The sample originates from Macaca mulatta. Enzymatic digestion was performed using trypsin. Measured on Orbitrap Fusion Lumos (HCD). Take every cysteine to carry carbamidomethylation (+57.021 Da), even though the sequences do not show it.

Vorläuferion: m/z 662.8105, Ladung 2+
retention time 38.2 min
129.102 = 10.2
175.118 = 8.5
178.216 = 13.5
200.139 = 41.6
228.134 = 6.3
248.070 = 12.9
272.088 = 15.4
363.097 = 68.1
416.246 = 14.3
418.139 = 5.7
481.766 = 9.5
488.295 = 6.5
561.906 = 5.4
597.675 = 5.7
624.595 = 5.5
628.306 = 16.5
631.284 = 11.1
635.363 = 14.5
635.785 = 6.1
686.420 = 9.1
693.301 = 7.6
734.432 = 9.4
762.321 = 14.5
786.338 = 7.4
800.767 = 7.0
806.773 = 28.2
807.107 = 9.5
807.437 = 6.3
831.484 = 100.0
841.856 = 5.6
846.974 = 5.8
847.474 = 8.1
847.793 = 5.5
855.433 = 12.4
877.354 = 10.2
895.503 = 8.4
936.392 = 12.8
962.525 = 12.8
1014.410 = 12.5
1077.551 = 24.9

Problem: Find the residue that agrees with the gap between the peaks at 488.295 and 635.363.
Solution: Observed 147.068, residue mass 147.068, matched to phenylalanine (F).

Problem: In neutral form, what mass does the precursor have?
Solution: Evaluating 2 × (m/z − 1.00728) gives 1323.606 Da.

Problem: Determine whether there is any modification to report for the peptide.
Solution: The answer is no.

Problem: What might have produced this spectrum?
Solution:
  SCDMPVFKNAR: firm

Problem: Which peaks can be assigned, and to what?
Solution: 175.118 [y(1)]; 248.070 [b(2)]; 363.097 [b(3)]; 416.246 [y(7)^2]; 481.766 [y(8)^2]; 488.295 [y(4)]; 635.363 [y(5)]; 734.432 [y(6)]; 831.484 [y(7)]; 962.525 [y(8)]; 1077.551 [y(9)]
Another precursor seems to contribute: IGDQWDKQHDMGHMMR, 3+, precursor 662.29. Ions: 631.284 [y(5)]; 762.321 [y(6)]; 877.354 [y(7)]; 1014.410 [y(8)]